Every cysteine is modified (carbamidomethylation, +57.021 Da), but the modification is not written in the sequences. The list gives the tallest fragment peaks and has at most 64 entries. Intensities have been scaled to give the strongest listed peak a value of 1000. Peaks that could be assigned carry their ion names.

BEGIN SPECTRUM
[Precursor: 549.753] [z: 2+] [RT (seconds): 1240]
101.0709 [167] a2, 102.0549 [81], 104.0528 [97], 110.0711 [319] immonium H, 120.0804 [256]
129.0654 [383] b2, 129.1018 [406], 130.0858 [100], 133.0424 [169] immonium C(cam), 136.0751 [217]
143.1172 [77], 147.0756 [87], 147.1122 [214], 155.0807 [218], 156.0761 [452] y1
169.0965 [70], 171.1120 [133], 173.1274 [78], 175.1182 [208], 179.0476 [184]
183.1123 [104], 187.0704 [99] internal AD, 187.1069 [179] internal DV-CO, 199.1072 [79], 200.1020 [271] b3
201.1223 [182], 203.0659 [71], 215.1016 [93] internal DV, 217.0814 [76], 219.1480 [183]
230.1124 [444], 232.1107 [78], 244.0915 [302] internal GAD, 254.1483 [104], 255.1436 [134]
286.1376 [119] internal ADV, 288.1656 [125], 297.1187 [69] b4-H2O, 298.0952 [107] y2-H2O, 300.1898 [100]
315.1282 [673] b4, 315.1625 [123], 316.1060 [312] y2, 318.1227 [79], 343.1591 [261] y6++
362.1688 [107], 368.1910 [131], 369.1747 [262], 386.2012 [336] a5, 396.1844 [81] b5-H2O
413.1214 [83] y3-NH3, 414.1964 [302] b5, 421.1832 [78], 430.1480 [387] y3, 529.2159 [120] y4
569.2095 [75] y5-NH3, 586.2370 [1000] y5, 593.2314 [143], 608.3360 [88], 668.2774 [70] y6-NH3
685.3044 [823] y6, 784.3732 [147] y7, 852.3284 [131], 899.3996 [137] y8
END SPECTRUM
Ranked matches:
1) AGADVVGVNCH (secure, 99%)
Calculated mass: 1097.4924 Da
Intensity explained: 59%
Bonds covered: 9 of 10
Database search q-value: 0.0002
Precursor neutral mass: 1097.491 Da
Order not shown by the fragments: A1-G2

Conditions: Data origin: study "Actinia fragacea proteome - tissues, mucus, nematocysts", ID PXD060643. The material is from Actinia fragacea. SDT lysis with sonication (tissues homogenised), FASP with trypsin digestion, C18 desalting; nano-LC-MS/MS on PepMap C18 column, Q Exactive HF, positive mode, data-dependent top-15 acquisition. Conditions of this sample: extract: SDT buffer protein extract, trypsin digest. Proteins were cut into peptides with trypsin. Instrument for these spectra: Q Exactive HF.